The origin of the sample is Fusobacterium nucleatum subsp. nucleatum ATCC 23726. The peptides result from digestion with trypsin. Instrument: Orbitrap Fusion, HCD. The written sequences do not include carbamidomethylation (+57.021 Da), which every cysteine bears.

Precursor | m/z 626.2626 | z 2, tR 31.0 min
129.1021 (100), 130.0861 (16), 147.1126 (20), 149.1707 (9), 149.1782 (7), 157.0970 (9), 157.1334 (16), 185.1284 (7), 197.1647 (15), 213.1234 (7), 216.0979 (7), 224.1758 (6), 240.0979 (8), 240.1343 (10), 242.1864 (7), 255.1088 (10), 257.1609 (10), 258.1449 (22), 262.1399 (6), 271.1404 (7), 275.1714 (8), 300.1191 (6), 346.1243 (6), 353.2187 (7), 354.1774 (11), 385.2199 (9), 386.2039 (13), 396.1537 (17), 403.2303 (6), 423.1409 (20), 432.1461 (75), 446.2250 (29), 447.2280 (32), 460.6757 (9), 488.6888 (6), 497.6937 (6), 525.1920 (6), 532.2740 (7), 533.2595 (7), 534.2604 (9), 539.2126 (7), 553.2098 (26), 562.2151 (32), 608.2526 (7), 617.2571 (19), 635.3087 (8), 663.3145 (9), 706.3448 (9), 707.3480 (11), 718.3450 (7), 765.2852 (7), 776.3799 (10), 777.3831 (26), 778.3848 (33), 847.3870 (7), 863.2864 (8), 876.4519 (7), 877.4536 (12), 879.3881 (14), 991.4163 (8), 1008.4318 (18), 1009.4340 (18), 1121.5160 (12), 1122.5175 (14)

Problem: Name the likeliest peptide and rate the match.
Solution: EMM(ox)HNFSPDK - fairly confident; else EM(ox)MHNFSPDK - doubtful
These differ only in where the modification sits.

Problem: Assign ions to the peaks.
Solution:
- y(1), 147.1126
- y(2), 262.1399
- y(4), 446.2250
- y(6), 707.3480
- y(6)²⁺, 354.1774
- y(8), 991.4163
- b(9)²⁺, 553.2098
- y(1)-H2O, 129.1021
- y(1)-NH3, 130.0861
- prec-H2O²⁺, 617.2571

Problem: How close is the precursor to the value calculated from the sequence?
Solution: The theoretical m/z is 626.2603, which gives an error of +3.7 ppm.

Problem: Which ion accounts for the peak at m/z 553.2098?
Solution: At m/z 553.2098 the ion is b(9)²⁺, which denotes the first 9 residues (EMMHNFSPD), charge 2+.

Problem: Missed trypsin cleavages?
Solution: Zero missed sites.